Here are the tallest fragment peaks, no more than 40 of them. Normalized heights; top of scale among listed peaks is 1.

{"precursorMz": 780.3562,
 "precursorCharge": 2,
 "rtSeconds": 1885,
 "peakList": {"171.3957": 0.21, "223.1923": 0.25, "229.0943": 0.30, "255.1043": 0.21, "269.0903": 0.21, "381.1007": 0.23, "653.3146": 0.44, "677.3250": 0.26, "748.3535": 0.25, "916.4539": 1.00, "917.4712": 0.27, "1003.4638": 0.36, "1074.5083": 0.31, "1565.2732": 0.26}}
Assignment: NNGEAASPAAGNNTGSK (90%)
PTMs: none | Formula: C60H98N22O27 | Theoretical neutral mass: 1558.6972 Da | Order not fixed by the main ion series: G3-A5, P8-A9, G11-K17
Annotated peaks:
b2	229.09
b3-NH3	269.09
y7	677.33
y8	748.35
y10	916.45
y11	1003.46
y12	1074.51

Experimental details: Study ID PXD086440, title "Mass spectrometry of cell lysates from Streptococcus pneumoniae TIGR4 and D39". The study covers Streptococcus pneumoniae TIGR4 and Streptococcus pneumoniae D39. Enzyme: trypsin. Data acquired on Q Exactive HF.